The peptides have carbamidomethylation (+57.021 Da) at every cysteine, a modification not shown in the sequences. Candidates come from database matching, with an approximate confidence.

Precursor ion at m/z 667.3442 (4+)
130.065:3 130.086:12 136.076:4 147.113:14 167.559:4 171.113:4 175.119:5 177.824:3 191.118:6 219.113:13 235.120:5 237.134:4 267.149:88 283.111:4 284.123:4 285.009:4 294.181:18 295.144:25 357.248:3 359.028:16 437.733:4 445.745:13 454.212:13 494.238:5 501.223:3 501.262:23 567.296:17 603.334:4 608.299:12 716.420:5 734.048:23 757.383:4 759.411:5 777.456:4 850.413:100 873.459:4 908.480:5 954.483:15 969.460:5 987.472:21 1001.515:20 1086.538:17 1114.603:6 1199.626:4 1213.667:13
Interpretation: FFATPPVHGSLANQIVHPADLCFK
Probability: 90%
Calculated mass: 2665.3475 Da
Share of listed intensity explained: 70%
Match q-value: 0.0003
Protein's organism: Cajanus cajan
Order not shown by the fragments: A3-T4, P5-G9, S10-Q14, P18-D20
Peak assignments: 147.113 is y1, 294.181 is y2, 454.212 is y3, 567.296 is y4, 850.413 is y7, 987.472 is y8, 494.238 is y8(2+), 1086.538 is y9, 1199.626 is y10, 734.048 is y20(3+), 295.144 is b2, 954.483 is b9, 130.086 is y1-NH3, 969.460 is y8-H2O, 267.149 is a2, 191.118 is internal-FA-CO, 219.113 is internal-FA, 235.120 is internal-HP, 237.134 is internal-VH, 284.123 is internal-PAD

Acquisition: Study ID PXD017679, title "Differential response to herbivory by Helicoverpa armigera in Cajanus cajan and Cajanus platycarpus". The sample under study is from Cajanus cajan. Sample details: material: leaf. Protein cleavage by trypsin. Data acquired on Q Exactive HF.